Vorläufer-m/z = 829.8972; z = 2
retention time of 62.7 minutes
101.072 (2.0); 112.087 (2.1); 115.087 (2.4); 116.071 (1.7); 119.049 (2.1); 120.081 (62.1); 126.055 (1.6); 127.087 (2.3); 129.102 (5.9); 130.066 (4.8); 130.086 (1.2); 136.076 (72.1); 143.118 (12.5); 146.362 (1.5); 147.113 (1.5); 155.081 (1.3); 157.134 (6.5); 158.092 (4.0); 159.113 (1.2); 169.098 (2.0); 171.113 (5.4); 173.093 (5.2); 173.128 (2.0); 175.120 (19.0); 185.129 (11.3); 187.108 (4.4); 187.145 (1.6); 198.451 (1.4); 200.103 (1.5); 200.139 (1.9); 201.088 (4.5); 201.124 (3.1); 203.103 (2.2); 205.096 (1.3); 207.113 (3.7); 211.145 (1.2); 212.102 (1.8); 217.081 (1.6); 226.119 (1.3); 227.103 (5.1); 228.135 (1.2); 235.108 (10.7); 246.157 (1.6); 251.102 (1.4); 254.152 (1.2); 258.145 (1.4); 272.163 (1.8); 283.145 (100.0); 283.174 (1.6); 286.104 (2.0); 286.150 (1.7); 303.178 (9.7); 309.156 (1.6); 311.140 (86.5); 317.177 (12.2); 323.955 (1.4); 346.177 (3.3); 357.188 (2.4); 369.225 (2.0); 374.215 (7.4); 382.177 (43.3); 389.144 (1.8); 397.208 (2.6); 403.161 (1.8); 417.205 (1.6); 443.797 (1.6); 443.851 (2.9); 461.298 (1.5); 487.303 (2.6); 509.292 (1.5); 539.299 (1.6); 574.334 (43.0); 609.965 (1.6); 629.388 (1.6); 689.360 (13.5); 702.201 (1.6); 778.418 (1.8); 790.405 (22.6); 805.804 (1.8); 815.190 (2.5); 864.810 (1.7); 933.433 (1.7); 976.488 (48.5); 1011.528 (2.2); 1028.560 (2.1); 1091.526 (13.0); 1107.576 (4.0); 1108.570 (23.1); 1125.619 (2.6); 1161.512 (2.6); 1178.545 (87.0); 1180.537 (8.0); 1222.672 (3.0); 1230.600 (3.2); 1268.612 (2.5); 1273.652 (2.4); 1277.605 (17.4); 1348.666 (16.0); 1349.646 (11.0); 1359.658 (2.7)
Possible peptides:
* FYAVSDWTDSIAGAR [99%]
Mods: none
Calculated mass: 1657.7736 Da
Mass error: +3.7 ppm
Backbone bonds with an ion: 13 of 14
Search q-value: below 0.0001
Neutral mass: 1657.780 Da
Order not fixed by the main ion series: F1-Y2
Interpreted peaks: 283.145 = a2, 1178.545 = y11, 311.140 = b2, 136.076 = Imm-Y, 120.081 = Imm-F, 976.488 = y9, 382.177 = b3, 574.334 = y6, 790.405 = y8, 175.120 = y1, 1277.605 = y12, 1348.666 = y13, 689.360 = y7, 1091.526 = y10, 143.118 = internal-AV-28, 185.129 = internal-IA, 235.108 = internal-YA, 303.178 = y3, 374.215 = y4, 157.134 = internal-IA-28, 171.113 = internal-AV, 187.108 = internal-VS, 158.092 = y1-17, 207.113 = internal-YA-28, 201.124 = internal-SI, 487.303 = y5, 1161.512 = y11-17, 357.188 = y4-17, 112.087 = Imm-R-17, 173.128 = internal-SI-28, 169.098 = internal-VS-18, 389.144 = internal-SDW, 403.161 = internal-DWT, 272.163 = internal-SIA, 286.150 = y3-17, 217.081 = internal-TD, 246.157 = y2, 200.103 = internal-AGA, 258.145 = internal-AVS, 254.152 = internal-SIA-18, 159.113 = internal-VS-28

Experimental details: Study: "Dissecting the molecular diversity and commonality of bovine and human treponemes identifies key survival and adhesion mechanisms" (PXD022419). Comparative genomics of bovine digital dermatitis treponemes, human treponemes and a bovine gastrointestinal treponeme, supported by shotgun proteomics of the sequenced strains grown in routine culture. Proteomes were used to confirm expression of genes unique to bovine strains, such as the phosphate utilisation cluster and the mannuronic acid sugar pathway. Experimental condition: material: cell pellet. Protein cleavage by trypsin. The instrument was Q Exactive.